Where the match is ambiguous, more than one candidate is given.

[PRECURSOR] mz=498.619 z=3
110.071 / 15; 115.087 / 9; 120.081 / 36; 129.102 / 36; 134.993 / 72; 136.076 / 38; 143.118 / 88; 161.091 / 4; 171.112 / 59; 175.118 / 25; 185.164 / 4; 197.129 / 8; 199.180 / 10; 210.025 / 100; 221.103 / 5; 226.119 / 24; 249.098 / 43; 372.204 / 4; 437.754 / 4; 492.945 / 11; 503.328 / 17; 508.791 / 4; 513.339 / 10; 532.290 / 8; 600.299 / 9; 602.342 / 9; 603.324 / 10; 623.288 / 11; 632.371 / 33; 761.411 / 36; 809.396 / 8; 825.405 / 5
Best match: QHIVAALEESLKR
Match confidence: 0.99
Modifications: none
Chemical formula: C65H112N20O20
Calculated mass: 1492.8362 Da
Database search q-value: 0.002
Protein match: Protein tas (tas, Q88N98)
Species: Pseudomonas putida
Stretches of unproven order: Q1-V4, S10-K12
Fragment matches: 175.118 y1, 503.328 y4, 632.371 y5, 761.411 y6, 437.754 y7^2+, 508.791 y9^2+, 372.204 y6-H2O^2+, 249.098 b2-NH3, 532.290 b5-NH3, 602.342 b6-H2O, 603.324 b6-NH3, 492.945 prec-NH3^3+, 110.071 imm(H)

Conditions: Sample from Pseudomonas putida KT2440. Sample conditions: strain: PaW85 (KT2440 isogenic); material: whole cells; genotype: wild type; medium: M9 glucose + casamino acids; time: mid-log phase. The enzyme used for digestion was trypsin. Note that the instrument was LTQ Orbitrap XL.